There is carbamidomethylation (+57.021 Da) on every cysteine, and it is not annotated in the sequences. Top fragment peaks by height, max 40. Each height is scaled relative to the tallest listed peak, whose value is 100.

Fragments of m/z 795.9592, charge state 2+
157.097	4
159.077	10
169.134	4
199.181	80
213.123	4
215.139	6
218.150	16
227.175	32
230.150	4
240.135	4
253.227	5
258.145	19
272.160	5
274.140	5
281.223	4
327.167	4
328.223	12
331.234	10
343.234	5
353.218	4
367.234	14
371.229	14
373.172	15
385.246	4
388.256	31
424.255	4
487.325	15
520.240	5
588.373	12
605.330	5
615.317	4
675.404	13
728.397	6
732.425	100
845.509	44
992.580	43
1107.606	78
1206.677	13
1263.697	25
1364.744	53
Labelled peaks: 218.15 -> y2, 331.23 -> y3, 388.26 -> y4, 487.33 -> y5, 588.37 -> y6, 675.40 -> y7, 732.43 -> y8, 845.51 -> y9, 992.58 -> y10, 1107.61 -> y11, 1206.68 -> y12, 1263.70 -> y13, 1364.74 -> y14, 227.18 -> b2, 328.22 -> b3, 385.25 -> b4, 371.23 -> y4-17, 367.23 -> b4-18, 728.40 -> b7-18, 199.18 -> a2, 157.10 -> int. GV, 159.08 -> int. TG, 215.14 -> int. IT, 240.14 -> int. TGV-18, 258.15 -> int. TGV, 272.16 -> int. ITG, 373.17 -> int. TGVD
Assignment: LITGVDFIGSTVGLAK (prob. 99%)
Formula: C73H123N17O22
Precursor mass error: +0.6 ppm
Share of listed intensity explained: 92%
Cleavages seen: 13 of 15
Protein match: Disintegrin and metalloproteinase domain-containing protein 8 (Adam8, Q05910)
Location: 285-300
Precursor neutral mass: 1589.904 Da

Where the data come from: Note that the peptides were measured with no protease digestion. MS instrument: Q Exactive.